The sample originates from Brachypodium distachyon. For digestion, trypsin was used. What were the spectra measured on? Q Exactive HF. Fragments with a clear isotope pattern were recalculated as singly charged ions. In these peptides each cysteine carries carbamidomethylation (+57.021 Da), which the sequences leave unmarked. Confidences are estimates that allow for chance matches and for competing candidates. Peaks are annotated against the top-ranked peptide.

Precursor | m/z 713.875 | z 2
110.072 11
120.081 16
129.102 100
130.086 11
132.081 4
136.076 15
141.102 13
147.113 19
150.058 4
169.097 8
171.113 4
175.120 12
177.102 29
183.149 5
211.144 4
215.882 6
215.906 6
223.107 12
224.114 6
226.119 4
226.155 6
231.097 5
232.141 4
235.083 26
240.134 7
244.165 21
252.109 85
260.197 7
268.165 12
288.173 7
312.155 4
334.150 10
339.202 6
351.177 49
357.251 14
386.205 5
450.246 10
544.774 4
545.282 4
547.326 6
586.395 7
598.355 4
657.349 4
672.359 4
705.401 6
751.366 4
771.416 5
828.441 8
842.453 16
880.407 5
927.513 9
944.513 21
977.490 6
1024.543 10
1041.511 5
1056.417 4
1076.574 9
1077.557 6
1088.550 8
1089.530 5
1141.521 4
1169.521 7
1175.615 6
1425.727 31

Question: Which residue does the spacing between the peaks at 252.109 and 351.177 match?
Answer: Delta = 99.068; match: valine (V) (residue mass 99.068).

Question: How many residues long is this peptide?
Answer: A total of 13 residues.

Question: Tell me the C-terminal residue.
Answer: That is methionine (M).

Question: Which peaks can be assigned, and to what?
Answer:
m/z 150.058: y1
m/z 547.326: y5
m/z 977.490: y9
m/z 1076.574: y10
m/z 1175.615: y11
m/z 252.109: b2
m/z 351.177: b3
m/z 450.246: b4
m/z 751.366: b7
m/z 880.407: b8
m/z 235.083: b2-NH3
m/z 334.150: b3-NH3
m/z 224.114: a2
m/z 110.072: Imm-H

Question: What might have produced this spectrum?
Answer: NHVVTEAEKLGVM, 90%

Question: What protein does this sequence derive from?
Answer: (S)-2-hydroxy-acid oxidase (LOC100835569, A0A0Q3LDI0), residues 387 to 399.

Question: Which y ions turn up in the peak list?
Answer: y1, y5, y9, y10 and y11.